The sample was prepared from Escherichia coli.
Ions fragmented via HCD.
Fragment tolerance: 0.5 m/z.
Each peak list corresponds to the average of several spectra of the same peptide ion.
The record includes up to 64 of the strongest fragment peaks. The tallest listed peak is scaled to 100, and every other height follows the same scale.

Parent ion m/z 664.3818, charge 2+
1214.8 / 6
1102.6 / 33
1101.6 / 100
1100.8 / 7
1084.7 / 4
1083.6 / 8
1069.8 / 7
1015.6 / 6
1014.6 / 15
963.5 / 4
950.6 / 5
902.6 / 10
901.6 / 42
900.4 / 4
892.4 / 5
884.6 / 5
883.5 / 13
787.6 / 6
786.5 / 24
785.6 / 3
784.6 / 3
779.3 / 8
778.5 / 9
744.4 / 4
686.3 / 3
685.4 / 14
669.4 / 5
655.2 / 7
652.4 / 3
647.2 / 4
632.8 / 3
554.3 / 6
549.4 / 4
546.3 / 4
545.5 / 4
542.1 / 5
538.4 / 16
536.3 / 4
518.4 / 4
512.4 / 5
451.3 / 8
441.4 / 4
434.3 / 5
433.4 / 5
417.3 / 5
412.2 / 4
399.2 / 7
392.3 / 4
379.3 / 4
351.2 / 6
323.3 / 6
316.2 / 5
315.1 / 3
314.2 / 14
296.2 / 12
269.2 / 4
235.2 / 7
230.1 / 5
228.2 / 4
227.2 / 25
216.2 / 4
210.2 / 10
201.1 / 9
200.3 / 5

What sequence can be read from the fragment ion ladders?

The precursor ion at m/z 664.3818 carries charge 2+, so its neutral mass is 1326.749 Da.

For the y series, read from the C-terminus and start from water plus a proton (19.018):
y ion 323.3: +304.3 = a gap (residues unknown)
y ion 451.3: +128.0 = K/Q
y ion 538.4: +87.1 = S
y ion 685.4: +147.0 = F
y ion 786.5: +101.1 = T
y ion 901.6: +115.1 = D
y ion 1014.6: +113.0 = L/I
y ion 1101.6: +87.0 = S
y ion 1214.8: +113.2 = L/I
Remaining mass between the last y ion and MH+: 113.0 = L/I

The b ladder begins at 1.007 (a proton) and is read from the N-terminus:
b2 227.2: +226.2 = maybe E + P, or L/I + L/I; order not shown
b3 314.2: +87.0 = S

Together the steps give LLSLDTFS(K/Q)[304.3], with each open stretch written as its mass. Leu and Ile weigh the same, so both are written L.

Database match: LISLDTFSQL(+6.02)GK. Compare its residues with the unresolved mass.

Gap 304.3 -> L(+6.02)GK (304.221)
Total: 1326.749 Da calculated, 1326.749 Da from the precursor.

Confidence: confident, 99%
Marked peaks: 1101.6 is y10 | 901.6 is y8 | 1102.6 is y10 isotope | 227.2 is b2 | 786.5 is y7 | 538.4 is y5 | 1014.6 is y9 | 314.2 is b3 | 685.4 is y6 | 883.5 is y8-H2O | 296.2 is b3-H2O | 902.6 is y8 isotope | 210.2 is b2-NH3 | 1083.6 is y10-H2O | 451.3 is y4 | 787.6 is y7 isotope | 1015.6 is y9 isotope | 1214.8 is y11 | 323.3 is y3 | 433.4 is y4-H2O | 686.3 is y6 isotope